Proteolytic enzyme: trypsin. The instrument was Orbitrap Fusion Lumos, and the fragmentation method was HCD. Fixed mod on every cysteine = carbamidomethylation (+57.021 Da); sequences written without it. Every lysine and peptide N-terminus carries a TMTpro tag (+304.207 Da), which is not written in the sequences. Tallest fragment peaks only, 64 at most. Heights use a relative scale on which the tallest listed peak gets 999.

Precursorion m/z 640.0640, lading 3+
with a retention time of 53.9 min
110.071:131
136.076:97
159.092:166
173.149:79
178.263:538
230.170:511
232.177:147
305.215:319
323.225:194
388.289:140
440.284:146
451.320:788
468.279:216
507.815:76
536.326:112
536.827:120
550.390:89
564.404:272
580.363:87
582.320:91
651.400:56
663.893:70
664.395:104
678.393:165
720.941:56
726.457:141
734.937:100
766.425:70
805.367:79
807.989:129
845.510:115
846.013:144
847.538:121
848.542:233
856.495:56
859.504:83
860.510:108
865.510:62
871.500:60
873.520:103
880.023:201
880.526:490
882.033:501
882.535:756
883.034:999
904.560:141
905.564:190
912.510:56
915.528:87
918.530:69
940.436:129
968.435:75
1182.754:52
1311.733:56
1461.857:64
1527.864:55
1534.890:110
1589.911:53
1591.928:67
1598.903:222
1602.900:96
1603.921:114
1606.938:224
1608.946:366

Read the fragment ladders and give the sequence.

Precursor record: m/z 640.0640 | charge 3+ | neutral mass 1917.170 Da.

Take water plus a proton (19.018) as the start and read the y series from the C-terminus:
y1 451.320: +432.302 = K(+304.21)
y2 564.404: +113.084 = L/I
y4 847.538: +283.134 = a gap, perhaps P + W
y5 904.560: +57.022 = G
Gap between the last y ion and the whole peptide (MH+): 1013.62 = a stretch that the mass alone does not identify

b series, read from the N-terminus, beginning at a proton (1.007):
b1 468.279: +467.272 = Y with the terminal +304.21
b2 582.320: +114.041 = N

Given the precursor mass, the b ion at 582.320 and the y ion at 904.560 break bonds that are 432.30 apart: K(+304.21)

Result: YNKG[283.134]LK, incomplete where a mass is shown. Read L as L or I.

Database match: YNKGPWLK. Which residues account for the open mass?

- PW: calculated 283.132, observed 283.134
Calculated mass 1917.166 Da; observed 1917.170 Da.

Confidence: near certain, 99%
Matched peaks: y1 = 451.32, intact tag = 305.22, y2 = 564.40, b1 = 468.28, Imm-W = 159.09, a1 = 440.28, y5 = 904.56, y4 = 847.54, b4(2+) isotope = 536.83, b4(2+) = 536.33, Imm-Y = 136.08, b2 = 582.32, b3(2+) = 507.82